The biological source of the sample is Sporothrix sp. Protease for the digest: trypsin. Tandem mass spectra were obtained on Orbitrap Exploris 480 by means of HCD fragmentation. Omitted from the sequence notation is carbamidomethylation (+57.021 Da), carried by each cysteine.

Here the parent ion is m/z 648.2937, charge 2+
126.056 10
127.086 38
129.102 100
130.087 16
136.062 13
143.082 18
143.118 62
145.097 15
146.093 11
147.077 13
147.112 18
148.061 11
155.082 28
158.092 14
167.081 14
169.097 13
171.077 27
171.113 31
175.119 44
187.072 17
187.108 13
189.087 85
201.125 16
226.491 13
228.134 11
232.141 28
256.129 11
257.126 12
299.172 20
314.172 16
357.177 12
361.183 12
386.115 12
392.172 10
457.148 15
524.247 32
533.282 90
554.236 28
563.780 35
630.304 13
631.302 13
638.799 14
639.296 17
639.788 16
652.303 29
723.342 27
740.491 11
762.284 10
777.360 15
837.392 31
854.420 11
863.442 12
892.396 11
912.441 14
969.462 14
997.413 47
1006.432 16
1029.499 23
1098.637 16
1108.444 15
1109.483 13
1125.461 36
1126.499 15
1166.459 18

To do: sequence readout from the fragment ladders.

In neutral form, the 2+ precursor at m/z 648.2937 has a mass of 1294.573 Da.

y ladder from the C-terminus, baseline water + proton = 19.018:
y1 175.119: +156.101 = R
y2 232.141: +57.022 = G
y3 361.183: +129.042 = E
y4 524.247: +163.064 = Y
y5 652.303: +128.056 = Q
y6 723.342: +71.039 = A
y7 837.392: +114.050 = N
y8 997.413: +160.021 = C(+57.02)
Mass difference, last y ion to MH+: 298.17 = residues left unassigned

b ions read from the N-terminal end; the starting point is a proton (1.007):
b2 171.113: +170.106 = possibly A + V, or G + L/I
b3 299.172: +128.059 = Q

Putting the steps together: <170.106>QCNAQYEGR. This is not a full sequence.

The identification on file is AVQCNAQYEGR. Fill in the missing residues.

170.106 = AV (calculated 170.106)
The peptide's calculated mass is 1294.572 Da.

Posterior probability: 99%
Fragment ions: y1 175.119, y2 232.141, y3 361.183, y4 524.247, y5 652.303, y6 723.342, y7 837.392, y8 997.413, b2 171.113, b3 299.172, y1-NH3 158.092, y9-NH3 1108.444, y9-H2O++ 554.236, a2 143.118